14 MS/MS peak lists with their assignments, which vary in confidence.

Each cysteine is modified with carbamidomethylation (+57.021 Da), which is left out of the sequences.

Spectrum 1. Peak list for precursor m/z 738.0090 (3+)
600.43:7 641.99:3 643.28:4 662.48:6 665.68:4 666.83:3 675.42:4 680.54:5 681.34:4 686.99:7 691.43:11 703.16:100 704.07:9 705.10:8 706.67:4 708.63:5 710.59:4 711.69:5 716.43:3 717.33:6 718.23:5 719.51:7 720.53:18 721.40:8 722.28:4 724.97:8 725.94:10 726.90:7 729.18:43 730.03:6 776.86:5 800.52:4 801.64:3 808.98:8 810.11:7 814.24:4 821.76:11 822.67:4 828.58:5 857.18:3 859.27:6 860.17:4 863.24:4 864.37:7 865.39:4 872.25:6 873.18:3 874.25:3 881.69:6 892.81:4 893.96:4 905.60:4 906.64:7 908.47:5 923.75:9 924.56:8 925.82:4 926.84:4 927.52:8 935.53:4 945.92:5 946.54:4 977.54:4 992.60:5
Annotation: no assignments
Proposed sequence: unassigned

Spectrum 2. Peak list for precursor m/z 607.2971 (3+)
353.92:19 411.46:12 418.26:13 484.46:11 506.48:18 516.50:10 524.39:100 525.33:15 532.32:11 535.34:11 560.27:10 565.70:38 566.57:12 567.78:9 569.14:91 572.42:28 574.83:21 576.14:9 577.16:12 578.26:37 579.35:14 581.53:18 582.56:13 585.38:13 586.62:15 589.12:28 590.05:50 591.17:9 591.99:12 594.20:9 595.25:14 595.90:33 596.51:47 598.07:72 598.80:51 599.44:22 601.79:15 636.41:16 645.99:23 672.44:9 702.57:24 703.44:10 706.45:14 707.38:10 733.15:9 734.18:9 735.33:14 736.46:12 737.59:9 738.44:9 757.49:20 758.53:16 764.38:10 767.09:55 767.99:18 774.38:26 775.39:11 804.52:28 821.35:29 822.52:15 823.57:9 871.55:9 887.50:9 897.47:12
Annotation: no assignments
Proposed sequence: not identified

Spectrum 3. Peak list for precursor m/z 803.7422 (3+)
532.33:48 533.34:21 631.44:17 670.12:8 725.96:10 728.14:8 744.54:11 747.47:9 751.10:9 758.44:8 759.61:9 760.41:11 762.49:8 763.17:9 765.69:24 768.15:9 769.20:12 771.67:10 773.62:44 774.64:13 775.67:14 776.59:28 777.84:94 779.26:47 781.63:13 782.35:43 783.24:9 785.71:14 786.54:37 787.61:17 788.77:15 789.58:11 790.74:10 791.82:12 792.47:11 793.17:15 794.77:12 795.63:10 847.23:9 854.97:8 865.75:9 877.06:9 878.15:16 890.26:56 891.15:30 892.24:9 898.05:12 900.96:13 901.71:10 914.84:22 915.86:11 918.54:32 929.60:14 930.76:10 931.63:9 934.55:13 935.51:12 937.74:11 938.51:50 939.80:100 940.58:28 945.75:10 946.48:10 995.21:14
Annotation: no assignments
Proposed sequence: unknown

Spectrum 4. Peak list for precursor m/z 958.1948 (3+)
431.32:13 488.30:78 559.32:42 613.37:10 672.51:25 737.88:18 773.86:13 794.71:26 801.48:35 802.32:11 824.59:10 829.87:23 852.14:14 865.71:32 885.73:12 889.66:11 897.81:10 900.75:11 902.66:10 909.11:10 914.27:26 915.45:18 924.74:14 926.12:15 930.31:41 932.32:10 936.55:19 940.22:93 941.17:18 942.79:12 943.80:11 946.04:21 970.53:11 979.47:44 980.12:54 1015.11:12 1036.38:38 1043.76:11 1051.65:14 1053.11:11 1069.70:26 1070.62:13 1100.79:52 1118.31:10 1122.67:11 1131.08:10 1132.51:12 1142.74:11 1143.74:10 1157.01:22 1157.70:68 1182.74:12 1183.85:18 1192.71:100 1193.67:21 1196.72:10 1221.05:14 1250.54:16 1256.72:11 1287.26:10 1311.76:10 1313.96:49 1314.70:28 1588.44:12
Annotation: no assignments
Proposed sequence: unknown

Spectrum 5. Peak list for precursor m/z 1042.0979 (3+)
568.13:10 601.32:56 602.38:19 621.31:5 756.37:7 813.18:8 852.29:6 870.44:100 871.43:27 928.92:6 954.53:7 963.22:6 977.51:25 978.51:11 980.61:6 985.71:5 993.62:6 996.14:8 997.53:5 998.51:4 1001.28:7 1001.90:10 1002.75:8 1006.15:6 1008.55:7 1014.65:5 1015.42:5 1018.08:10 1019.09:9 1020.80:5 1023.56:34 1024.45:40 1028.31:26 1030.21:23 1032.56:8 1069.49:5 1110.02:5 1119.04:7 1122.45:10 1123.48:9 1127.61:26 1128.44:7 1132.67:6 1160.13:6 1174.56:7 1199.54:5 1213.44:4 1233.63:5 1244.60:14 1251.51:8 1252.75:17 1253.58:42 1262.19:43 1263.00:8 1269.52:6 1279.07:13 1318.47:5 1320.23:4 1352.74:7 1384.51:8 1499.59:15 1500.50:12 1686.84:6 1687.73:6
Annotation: no assignments
Proposed sequence: no confident match

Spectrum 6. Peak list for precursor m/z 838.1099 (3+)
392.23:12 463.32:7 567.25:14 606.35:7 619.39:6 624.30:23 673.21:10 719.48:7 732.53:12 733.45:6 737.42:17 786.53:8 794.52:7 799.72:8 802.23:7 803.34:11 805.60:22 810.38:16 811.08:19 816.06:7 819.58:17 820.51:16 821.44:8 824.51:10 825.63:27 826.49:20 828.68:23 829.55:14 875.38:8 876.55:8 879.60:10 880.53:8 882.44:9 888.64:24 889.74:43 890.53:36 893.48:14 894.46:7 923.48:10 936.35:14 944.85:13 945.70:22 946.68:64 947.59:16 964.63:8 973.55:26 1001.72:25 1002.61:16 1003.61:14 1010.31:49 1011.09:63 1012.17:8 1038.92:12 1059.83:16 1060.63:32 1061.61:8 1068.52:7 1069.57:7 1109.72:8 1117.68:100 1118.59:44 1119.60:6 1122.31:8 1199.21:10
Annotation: no assignments
Proposed sequence: unidentified

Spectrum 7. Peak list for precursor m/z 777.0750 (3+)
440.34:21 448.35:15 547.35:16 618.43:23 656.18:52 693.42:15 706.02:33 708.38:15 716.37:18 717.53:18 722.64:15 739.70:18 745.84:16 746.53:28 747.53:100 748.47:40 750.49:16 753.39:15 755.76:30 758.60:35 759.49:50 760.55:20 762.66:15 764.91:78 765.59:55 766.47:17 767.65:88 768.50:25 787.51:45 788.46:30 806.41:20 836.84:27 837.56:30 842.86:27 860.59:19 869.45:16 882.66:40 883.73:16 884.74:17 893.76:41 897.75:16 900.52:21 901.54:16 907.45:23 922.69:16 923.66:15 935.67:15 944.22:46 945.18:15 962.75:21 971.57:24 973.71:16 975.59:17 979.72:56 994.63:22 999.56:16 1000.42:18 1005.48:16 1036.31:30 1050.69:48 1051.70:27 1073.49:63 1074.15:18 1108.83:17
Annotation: no assignments
Proposed sequence: no peptide assigned

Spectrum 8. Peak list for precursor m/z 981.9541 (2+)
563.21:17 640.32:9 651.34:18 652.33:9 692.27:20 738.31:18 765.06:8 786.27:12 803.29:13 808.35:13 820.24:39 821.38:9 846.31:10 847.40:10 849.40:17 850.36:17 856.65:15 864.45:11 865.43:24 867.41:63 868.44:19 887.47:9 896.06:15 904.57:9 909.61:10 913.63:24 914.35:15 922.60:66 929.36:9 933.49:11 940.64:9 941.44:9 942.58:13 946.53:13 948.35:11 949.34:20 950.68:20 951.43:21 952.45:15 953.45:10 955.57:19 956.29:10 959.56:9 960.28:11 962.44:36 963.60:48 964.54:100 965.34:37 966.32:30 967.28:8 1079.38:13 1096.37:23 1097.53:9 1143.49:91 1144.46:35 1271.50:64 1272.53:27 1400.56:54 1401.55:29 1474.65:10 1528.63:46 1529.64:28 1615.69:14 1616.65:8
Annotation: no assignments
Proposed sequence: no reliable match

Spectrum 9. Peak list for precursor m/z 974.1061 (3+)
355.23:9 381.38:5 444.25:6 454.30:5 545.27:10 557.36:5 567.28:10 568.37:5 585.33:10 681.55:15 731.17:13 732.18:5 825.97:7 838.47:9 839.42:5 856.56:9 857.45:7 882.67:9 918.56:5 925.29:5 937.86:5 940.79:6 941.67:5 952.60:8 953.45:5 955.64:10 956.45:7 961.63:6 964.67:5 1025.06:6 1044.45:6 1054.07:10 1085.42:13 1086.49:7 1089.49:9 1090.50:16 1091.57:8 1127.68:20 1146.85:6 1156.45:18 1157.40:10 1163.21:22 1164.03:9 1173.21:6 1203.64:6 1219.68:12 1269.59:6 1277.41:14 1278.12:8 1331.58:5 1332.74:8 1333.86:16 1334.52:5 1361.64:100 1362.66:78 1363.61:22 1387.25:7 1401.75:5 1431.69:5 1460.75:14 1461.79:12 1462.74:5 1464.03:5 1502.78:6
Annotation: no assignments
Proposed sequence: unidentified

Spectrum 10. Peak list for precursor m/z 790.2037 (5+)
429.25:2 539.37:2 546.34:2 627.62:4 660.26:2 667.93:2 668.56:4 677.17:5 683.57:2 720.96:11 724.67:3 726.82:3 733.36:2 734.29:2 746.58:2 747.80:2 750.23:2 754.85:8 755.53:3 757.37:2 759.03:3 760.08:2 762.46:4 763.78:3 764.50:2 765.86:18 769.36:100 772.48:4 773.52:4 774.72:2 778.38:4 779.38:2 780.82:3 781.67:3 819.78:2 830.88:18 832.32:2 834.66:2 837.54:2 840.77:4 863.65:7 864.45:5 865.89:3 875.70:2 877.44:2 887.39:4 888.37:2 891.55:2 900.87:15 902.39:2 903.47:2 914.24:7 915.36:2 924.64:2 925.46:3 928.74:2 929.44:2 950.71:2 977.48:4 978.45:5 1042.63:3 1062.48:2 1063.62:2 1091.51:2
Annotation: no assignments
Proposed sequence: none found

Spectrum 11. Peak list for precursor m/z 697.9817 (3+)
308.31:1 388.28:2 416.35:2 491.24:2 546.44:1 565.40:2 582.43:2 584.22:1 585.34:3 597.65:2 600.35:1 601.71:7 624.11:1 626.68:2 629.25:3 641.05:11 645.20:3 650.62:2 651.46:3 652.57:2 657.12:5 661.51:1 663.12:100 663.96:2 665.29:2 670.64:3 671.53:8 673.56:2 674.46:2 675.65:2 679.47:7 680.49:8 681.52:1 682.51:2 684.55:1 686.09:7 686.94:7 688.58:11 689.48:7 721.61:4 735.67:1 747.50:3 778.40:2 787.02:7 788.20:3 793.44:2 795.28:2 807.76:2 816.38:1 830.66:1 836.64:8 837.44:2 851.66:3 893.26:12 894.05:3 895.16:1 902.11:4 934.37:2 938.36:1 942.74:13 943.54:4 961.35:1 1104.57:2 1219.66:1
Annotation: no assignments
Proposed sequence: unassigned

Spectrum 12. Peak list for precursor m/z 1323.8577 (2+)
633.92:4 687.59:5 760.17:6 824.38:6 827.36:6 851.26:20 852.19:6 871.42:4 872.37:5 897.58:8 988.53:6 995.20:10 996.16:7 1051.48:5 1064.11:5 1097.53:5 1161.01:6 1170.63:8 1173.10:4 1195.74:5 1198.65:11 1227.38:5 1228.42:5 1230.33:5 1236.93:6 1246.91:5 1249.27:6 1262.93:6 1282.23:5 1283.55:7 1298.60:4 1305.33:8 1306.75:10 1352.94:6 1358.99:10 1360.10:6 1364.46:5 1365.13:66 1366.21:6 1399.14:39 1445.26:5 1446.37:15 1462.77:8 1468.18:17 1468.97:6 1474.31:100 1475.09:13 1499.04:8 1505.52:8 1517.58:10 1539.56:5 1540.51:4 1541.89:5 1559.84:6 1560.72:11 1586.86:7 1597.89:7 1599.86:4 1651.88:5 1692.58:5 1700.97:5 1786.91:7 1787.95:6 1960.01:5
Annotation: no assignments
Proposed sequence: unassigned

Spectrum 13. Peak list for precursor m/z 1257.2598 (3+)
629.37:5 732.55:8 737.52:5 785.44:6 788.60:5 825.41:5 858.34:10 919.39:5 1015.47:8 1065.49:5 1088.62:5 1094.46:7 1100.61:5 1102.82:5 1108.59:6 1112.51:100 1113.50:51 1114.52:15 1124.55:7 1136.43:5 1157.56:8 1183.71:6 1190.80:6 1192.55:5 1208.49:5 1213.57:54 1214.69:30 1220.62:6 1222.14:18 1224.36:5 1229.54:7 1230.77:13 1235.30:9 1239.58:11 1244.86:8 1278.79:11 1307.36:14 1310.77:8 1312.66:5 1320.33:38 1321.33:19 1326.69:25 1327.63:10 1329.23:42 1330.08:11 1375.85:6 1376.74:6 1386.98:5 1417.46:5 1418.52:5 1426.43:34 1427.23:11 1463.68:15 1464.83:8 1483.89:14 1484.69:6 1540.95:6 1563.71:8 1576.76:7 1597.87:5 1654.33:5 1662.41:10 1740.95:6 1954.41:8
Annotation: no assignments
Proposed sequence: no peptide assigned

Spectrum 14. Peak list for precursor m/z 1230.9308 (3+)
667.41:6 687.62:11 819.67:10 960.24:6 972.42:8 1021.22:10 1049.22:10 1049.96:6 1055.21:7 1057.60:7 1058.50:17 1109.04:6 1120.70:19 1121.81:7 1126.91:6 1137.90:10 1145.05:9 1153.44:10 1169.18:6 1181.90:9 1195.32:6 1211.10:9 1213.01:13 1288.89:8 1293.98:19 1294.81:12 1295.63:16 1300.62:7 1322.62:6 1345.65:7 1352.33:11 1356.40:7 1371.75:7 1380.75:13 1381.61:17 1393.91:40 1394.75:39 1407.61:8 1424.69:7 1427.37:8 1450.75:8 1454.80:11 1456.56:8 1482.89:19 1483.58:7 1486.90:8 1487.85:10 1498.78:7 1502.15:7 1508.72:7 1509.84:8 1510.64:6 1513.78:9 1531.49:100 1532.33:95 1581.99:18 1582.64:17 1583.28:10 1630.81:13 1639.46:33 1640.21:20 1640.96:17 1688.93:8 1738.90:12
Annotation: no assignments
Proposed sequence: no confident match

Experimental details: Source species: Magallana gigas. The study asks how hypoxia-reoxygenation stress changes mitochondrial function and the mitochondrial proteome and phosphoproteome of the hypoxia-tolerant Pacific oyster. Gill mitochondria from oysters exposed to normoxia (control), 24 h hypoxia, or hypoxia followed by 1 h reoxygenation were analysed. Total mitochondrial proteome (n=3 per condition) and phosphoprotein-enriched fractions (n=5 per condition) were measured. Proteins were subjected to digestion with trypsin. The fragment scans are low resolution (about ±0.5 m/z).